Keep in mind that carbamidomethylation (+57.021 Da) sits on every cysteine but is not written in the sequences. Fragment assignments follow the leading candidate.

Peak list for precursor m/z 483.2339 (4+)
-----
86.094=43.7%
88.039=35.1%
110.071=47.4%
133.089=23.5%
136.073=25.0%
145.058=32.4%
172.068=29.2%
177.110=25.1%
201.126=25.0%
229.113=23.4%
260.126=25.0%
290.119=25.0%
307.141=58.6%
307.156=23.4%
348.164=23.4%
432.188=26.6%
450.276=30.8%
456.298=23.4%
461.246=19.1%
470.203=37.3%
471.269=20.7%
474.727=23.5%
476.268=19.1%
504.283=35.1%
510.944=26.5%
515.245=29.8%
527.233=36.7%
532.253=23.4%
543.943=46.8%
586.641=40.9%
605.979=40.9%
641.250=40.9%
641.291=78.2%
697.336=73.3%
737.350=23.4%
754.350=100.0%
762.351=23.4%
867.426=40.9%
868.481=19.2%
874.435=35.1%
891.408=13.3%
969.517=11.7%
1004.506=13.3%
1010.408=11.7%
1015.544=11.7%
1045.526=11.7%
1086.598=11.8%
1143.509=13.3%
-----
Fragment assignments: 307.141 = y2+; 470.203 = y3+; 527.233 = y4+; 754.350 = y6+; 867.426 = y7+; 1004.506 = y8+; 543.943 = y13+++; 586.641 = y14+++; 532.253 = b9++; 290.119 = y2-NH3+; 88.039 = a1+; 86.094 = imm L/I; 110.071 = imm H; 136.073 = imm Y
Rank 1: DGQVHLFEHILNGYCK 99%
Modifications: only the fixed ones; Calculated monoisotopic mass: 1928.9203 Da; Explained intensity: 39%; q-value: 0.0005; Source protein: WD repeat-containing protein 43 (WDR43, Q15061); Residues: 293-308; Organism: Homo sapiens

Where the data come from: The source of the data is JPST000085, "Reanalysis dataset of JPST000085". The sample was prepared from Homo sapiens. Sample details: strain: 585A1 induced pluripotent stem cell line; material: cells. Proteins were proteolysed with trypsin. Data acquired on TripleTOF 5600.